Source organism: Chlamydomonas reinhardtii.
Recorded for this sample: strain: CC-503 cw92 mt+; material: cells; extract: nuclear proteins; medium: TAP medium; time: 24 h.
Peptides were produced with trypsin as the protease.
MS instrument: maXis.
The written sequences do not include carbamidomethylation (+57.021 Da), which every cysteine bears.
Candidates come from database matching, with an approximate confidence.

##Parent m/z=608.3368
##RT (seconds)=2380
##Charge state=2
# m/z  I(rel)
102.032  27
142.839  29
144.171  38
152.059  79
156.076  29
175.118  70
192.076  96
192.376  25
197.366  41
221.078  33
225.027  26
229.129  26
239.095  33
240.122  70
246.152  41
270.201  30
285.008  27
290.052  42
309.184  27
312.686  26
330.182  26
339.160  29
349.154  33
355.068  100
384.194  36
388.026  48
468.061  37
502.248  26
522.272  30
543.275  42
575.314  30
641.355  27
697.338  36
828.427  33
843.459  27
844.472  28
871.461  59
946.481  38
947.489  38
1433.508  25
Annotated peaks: 175.118 = y1, 229.129 = y2-NH3, 246.152 = y2, 543.275 = y9-NH3^2, 575.314 = y5, 641.355 = b5, 843.459 = a7, 871.461 = b7, 946.481 = y8, 947.489 = y8 iso1
Top hit: LRELETEVAR (very strong)
Elemental formula: C51H90N16O18
Explained intensity: 26%
Cleavages seen: 5 of 9
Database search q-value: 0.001
Organism: Chlamydomonas reinhardtii
Observed mass: 1214.659 Da
Order not shown by the fragments: L1-R2, E3-E5, T6-E7